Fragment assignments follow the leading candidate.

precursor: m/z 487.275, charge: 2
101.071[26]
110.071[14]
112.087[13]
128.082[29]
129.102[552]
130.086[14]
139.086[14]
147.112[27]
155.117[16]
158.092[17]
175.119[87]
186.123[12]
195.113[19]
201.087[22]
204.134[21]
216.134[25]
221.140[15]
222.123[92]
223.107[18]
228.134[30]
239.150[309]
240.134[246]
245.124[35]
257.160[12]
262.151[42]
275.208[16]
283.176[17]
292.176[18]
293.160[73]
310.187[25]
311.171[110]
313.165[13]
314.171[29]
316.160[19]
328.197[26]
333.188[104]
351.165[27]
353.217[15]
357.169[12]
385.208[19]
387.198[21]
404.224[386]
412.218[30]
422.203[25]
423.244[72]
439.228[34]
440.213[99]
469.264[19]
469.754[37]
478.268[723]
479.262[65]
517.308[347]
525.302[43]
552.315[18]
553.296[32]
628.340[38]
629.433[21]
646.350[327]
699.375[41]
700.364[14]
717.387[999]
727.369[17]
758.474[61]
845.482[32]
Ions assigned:
| m/z | ion |
|---|---|
| 101.07 | a1 |
| 112.09 | R-NH3 immonium |
| 158.09 | y1-NH3 |
| 175.12 | y1 |
| 201.09 | int. AE |
| 239.15 | b2-H2O |
| 240.13 | b2-NH3 |
| 245.12 | y2-NH3 |
| 257.16 | b2 |
| 262.15 | y2 |
| 310.19 | b3-H2O |
| 311.17 | b3-NH3 |
| 314.17 | int. AEI |
| 316.16 | y3-NH3 |
| 328.20 | b3 |
| 333.19 | y3 |
| 385.21 | int. AEIA |
| 387.20 | y4-NH3 |
| 404.22 | y4 |
| 423.24 | y8^2+ |
| 439.23 | b4-H2O |
| 440.21 | b4-NH3 |
| 478.27 | p-H2O^2+ |
| 517.31 | y5 |
| 552.32 | b5-H2O |
| 553.30 | b5-NH3 |
| 628.34 | y6-H2O |
| 646.35 | y6 |
| 699.38 | y7-H2O |
| 700.36 | y7-NH3 |
| 717.39 | y7 |
| 845.48 | y8 |
Leading candidate: QKAEIAASR [almost certain]
Chemical formula: C40H72N14O14; Theoretical neutral mass: 972.5352 Da; Bond coverage: 8 of 8; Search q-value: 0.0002; Neutral mass: 972.535 Da

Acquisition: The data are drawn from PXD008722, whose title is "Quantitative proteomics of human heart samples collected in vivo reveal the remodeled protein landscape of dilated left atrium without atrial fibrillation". The sample under study is from Homo sapiens. Enzyme: trypsin. Run on Q Exactive, fragmented with HCD.